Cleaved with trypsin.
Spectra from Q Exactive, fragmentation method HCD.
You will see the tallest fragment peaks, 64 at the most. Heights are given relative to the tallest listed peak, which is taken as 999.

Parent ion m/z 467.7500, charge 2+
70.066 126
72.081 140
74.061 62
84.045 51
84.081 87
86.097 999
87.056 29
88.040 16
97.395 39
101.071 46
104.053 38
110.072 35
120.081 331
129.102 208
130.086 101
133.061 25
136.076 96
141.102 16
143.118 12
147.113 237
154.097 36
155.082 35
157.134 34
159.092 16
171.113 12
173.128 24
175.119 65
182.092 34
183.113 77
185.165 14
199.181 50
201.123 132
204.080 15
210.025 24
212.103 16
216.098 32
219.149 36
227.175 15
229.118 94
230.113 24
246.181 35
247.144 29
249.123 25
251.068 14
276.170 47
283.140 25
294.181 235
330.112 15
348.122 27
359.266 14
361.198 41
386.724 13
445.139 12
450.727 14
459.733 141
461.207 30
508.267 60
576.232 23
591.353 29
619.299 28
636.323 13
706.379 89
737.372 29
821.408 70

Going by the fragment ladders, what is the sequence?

The precursor at m/z 467.7500, charge 2+, has a neutral mass of 933.485 Da.

y ladder, read from the C-terminal end, beginning with water plus a proton (19.018):
y1 147.113: +128.095 = K
y2 246.181: +99.068 = V
y3 359.266: +113.085 = L/I
y5 591.353: +232.087 = possibly M + T
y6 706.379: +115.026 = D
y7 821.408: +115.029 = D
Mass difference, last y ion to MH+: 113.08 = L/I

b fragments, read from the N-terminus, starting with one proton (1.007):
b2 229.118: +228.111 = possibly D + L/I, or E + V, or M + P
b ion 576.232: +347.114 = an unread stretch
MH+ less water exceeds the last b ion by 340.25, corresponding to an unread stretch

What the steps support is LDD[232.087 Da]LVK; they leave the rest open. L stands for leucine or isoleucine, which have the same mass.

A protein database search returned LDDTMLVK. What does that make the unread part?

- TM: calculated 232.088, observed 232.087
Total: 933.484 Da calculated, 933.485 Da from the precursor.

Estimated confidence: almost certain
Marked peaks: immonium V = 72.081 | immonium T = 74.061 | immonium K-NH3 = 84.081 | immonium L/I = 86.097 | immonium D = 88.040 | immonium M = 104.053 | y1-H2O = 129.102 | y1-NH3 = 130.086 | y1 = 147.113 | a2 = 201.123 | b2 = 229.118 | y2 = 246.181 | int(DTM-H2O) = 330.112 | int(DTM) = 348.122 | y3 = 359.266 | int(DTML) = 461.207 | b5 = 576.232 | y5 = 591.353 | y6 = 706.379 | y7 = 821.408